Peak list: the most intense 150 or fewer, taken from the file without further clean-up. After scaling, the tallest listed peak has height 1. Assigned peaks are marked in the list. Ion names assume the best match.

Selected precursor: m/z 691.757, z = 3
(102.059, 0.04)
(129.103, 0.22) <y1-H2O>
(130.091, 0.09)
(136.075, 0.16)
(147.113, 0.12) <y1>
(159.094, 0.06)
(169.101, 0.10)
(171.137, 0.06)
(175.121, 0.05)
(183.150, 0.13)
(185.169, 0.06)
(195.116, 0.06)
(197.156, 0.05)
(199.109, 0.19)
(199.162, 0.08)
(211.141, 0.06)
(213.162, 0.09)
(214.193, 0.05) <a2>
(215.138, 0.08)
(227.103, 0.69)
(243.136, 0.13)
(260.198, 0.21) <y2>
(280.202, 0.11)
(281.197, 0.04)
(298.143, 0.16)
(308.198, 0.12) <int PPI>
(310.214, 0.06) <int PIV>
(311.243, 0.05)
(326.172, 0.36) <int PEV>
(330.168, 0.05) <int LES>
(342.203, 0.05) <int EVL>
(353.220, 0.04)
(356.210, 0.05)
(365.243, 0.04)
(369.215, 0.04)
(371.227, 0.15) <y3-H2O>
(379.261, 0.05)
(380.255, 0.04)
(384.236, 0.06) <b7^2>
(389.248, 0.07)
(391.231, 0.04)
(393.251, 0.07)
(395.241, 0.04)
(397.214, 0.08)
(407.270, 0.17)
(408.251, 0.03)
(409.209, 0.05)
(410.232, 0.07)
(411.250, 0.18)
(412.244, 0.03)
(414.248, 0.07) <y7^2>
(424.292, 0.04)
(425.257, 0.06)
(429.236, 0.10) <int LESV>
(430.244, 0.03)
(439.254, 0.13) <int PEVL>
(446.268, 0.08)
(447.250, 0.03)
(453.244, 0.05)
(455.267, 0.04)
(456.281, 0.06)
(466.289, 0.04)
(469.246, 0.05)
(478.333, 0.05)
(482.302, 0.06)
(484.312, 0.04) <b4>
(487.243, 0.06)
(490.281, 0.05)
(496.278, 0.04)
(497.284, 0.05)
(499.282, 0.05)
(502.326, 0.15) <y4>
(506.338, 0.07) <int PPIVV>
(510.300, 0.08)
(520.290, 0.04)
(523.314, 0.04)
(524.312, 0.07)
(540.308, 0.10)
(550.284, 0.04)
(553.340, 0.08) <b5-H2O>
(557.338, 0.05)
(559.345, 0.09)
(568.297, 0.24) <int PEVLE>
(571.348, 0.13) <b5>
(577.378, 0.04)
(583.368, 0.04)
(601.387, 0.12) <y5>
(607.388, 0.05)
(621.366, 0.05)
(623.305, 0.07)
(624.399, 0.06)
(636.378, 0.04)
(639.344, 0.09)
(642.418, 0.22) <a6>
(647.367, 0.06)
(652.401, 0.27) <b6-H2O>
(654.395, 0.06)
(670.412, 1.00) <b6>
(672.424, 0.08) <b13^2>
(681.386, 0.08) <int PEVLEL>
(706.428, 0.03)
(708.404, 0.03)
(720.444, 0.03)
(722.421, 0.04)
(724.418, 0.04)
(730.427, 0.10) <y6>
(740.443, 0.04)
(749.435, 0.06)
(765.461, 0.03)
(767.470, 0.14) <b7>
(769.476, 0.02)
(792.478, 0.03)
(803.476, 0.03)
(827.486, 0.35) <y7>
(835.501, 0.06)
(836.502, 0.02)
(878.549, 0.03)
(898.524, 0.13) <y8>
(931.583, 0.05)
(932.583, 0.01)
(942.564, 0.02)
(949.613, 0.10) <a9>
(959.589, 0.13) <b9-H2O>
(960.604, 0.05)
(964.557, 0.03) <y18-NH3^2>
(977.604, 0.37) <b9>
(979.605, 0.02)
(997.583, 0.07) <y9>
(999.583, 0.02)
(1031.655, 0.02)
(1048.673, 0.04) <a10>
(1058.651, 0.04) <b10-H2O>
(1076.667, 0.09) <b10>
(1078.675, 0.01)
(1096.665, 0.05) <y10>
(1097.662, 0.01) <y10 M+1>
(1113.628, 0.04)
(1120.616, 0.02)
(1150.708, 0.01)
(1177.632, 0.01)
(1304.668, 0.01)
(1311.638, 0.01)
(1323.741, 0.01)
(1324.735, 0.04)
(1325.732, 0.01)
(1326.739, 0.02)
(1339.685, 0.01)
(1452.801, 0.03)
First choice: KILESVPPIVVAPEVLELK (99%)
Cleavages seen: 13 of 18
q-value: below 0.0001

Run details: The analysed material came from Corynebacterium glutamicum ATCC 13032. Conditions of this sample: strain: ATCC 13032; genotype: wild type; material: cells; medium: glucose minimal medium; time: late exponential phase; treatment: regular iron; dose: 36 µM iron. Proteolysis: trypsin. The spectra were recorded on TripleTOF 6600.